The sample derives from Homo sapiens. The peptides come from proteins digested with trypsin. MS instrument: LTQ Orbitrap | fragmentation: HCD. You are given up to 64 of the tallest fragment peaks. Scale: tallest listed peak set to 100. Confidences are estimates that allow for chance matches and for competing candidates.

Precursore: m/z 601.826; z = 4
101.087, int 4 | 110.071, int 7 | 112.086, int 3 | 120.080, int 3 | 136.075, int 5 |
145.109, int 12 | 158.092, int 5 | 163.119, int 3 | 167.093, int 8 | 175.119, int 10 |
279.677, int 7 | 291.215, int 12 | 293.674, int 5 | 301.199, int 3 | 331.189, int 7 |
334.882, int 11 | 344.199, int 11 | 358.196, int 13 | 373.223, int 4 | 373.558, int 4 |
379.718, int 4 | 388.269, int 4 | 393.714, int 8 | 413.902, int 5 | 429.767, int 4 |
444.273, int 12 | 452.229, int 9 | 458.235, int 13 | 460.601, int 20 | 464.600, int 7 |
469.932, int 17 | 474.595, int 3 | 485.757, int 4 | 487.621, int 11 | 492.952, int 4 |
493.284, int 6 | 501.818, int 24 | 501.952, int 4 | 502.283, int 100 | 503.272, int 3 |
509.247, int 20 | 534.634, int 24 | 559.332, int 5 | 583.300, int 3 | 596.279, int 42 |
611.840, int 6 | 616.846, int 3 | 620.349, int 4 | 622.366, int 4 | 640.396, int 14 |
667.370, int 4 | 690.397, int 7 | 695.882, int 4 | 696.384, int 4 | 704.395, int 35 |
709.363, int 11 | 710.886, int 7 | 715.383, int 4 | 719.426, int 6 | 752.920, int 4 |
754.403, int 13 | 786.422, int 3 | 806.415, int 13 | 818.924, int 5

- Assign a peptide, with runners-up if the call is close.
  (itraq4)-WLPVQESSTDDK(itraq4)K(itraq4)PGER
Confidence in the match: secure, 99%

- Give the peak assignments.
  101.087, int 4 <unassigned> | 110.071, int 7 <unassigned> | 112.086, int 3 <Imm-R-NH3> | 120.080, int 3 <unassigned> | 136.075, int 5 <unassigned> |
145.109, int 12 <cleaved tag> | 158.092, int 5 <y1-NH3> | 163.119, int 3 <unassigned> | 167.093, int 8 <unassigned> | 175.119, int 10 <y1> |
279.677, int 7 <unassigned> | 291.215, int 12 <unassigned> | 293.674, int 5 <unassigned> | 301.199, int 3 <unassigned> | 331.189, int 7 <b1> |
334.882, int 11 <y6+++> | 344.199, int 11 <unassigned> | 358.196, int 13 <unassigned> | 373.223, int 4 <y7+++> | 373.558, int 4 <y7+++ isotope> |
379.718, int 4 <unassigned> | 388.269, int 4 <unassigned> | 393.714, int 8 <unassigned> | 413.902, int 5 <unassigned> | 429.767, int 4 <unassigned> |
444.273, int 12 <b2> | 452.229, int 9 <unassigned> | 458.235, int 13 <y4> | 460.601, int 20 <unassigned> | 464.600, int 7 <unassigned> |
469.932, int 17 <unassigned> | 474.595, int 3 <unassigned> | 485.757, int 4 <unassigned> | 487.621, int 11 <unassigned> | 492.952, int 4 <unassigned> |
493.284, int 6 <unassigned> | 501.818, int 24 <y6++> | 501.952, int 4 <unassigned> | 502.283, int 100 <unassigned> | 503.272, int 3 <y11+++> |
509.247, int 20 <unassigned> | 534.634, int 24 <unassigned> | 559.332, int 5 <y7++> | 583.300, int 3 <unassigned> | 596.279, int 42 <unassigned> |
611.840, int 6 <unassigned> | 616.846, int 3 <y8++> | 620.349, int 4 <unassigned> | 622.366, int 4 <unassigned> | 640.396, int 14 <b4> |
667.370, int 4 <y9++> | 690.397, int 7 <unassigned> | 695.882, int 4 <unassigned> | 696.384, int 4 <unassigned> | 704.395, int 35 <unassigned> |
709.363, int 11 <unassigned> | 710.886, int 7 <y10++> | 715.383, int 4 <unassigned> | 719.426, int 6 <unassigned> | 752.920, int 4 <unassigned> |
754.403, int 13 <y11++> | 786.422, int 3 <unassigned> | 806.415, int 13 <unassigned> | 818.924, int 5 <y12++>